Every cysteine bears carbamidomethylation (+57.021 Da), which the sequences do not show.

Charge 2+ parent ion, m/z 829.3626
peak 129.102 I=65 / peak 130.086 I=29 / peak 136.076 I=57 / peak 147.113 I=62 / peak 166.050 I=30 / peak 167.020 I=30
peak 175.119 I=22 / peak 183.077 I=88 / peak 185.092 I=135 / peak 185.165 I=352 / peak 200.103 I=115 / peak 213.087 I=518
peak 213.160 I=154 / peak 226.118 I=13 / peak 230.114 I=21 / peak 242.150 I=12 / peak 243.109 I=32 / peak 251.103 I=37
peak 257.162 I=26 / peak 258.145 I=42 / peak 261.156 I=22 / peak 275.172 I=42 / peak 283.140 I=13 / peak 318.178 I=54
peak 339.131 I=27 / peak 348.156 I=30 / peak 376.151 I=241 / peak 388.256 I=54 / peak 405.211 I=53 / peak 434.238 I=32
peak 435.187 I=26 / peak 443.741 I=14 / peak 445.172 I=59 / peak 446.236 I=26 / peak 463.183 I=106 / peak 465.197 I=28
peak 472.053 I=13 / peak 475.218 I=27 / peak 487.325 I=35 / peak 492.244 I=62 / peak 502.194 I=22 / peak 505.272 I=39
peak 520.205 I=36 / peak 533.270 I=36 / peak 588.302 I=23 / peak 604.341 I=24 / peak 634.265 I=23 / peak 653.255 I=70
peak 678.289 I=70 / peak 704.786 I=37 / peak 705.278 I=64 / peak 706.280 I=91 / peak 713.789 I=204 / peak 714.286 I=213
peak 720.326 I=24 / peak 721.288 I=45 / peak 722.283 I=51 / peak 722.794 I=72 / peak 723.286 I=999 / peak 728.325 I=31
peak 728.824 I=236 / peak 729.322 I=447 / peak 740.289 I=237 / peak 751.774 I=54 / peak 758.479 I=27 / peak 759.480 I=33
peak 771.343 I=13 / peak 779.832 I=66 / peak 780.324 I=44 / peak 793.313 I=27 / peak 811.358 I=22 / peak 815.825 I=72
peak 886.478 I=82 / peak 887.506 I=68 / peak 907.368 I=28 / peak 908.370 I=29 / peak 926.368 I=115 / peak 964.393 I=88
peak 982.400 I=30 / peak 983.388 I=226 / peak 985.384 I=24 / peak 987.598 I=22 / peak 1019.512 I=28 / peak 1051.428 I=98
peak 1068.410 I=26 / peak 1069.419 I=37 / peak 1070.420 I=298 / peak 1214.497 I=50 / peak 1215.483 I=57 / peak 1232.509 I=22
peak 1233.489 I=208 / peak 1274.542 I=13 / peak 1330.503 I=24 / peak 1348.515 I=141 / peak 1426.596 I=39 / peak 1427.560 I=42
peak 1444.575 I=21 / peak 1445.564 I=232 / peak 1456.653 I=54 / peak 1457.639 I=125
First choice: VLPDYSGWSCSSGN[+0.9840]K
Probability correct: 0.99
Chemical formula: C71H104N18O26S
Monoisotopic mass: 1656.7090 Da
Error: +1.0 ppm
Taxon: Homo sapiens
Measured neutral mass: 1656.711 Da
Matched peaks: y1-H2O (129.10) | y1-NH3 (130.09) | imm(Y) (136.08) | y1 (147.11) | internal-PD-CO (185.09) | a2 (185.17) | internal-PD (213.09) | b2 (213.16) | internal-YS (251.10) | internal-PDY (376.15) | internal-PDYS (463.18) | y5-H2O (475.22) | internal-PDYSG (520.21) | b5 (588.30) | y6 (653.26) | internal-PDYSGW (706.28) | y13-H2O++ (714.29) | y7-H2O (722.28) | y13++ (723.29) | y7 (740.29) | y14++ (779.83) | y8 (926.37) | y9 (983.39) | y10 (1070.42) | y11-H2O (1215.48) | y11 (1233.49) | y12-H2O (1330.50) | y12 (1348.52) | y13-H2O (1427.56) | y13 (1445.56)

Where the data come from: Sampled organism(s): Homo sapiens. Proteins were subjected to digestion with trypsin. Fragmented by HCD.